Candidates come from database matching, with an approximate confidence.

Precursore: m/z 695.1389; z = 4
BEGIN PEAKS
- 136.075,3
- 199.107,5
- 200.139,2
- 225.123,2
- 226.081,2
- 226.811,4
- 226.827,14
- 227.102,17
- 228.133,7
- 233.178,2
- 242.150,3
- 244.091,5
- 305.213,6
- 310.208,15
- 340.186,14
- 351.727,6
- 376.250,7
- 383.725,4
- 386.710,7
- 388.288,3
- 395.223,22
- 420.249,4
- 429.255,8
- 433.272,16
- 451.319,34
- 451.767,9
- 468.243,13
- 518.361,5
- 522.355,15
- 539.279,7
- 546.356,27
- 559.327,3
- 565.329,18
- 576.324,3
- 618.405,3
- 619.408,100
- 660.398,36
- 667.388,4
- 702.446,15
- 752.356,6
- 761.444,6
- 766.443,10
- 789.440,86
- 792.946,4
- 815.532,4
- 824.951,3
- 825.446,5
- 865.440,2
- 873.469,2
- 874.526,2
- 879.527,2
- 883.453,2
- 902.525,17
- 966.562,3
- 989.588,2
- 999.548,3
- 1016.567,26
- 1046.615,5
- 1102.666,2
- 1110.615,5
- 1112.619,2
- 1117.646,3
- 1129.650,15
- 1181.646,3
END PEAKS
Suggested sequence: (tmtpro)-AGLNEINLPELQAGSSIM(ox)PAK(tmtpro)
Estimated confidence: very strong
Modified residues: a TMTpro tag on the N-terminus, oxidation on M18 and a TMTpro tag on K21
Theoretical neutral mass: 2776.5290 Da
Mass error: -0.9 ppm
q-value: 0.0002
Observed mass: 2776.526 Da
Residues whose order the peaks leave open: P9-Q12, G14-S15
Identified fragments: y1 = 451.319; y2 = 522.355; y3 = 619.408; y3^2 = 310.208; y4 = 766.443; y4^2 = 383.725; y5 = 879.527; y6 = 966.562; y8 = 1110.615; y9 = 1181.646; y13^2 = 824.951; b1 = 376.250; b2 = 433.272; b3 = 546.356; b4 = 660.398; b5 = 789.440; b6 = 902.525; b7 = 1016.567; b8 = 1129.650; y4-64 = 702.446; y4-64^2 = 351.727; y5-64 = 815.532; y7-64 = 989.588; y8-64 = 1046.615; y9-64 = 1117.646; y13-64^2 = 792.946; b7-17 = 999.548; b8-17 = 1112.619; a3 = 518.361; a5 = 761.444; a6 = 874.526; internal-PE-28 = 199.107; internal-LN-28 = 200.139; internal-NE-18 = 226.081; internal-PE = 227.102; internal-LN = 228.133; internal-LQ = 242.150; internal-NE = 244.091; internal-LPE = 340.186; internal-PELQ = 468.243; internal-PELQA = 539.279; whole tag = 305.213; y13^2 13C = 825.446

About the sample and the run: The proteins underwent trypsin digestion. The measurements were made on Orbitrap Fusion Lumos.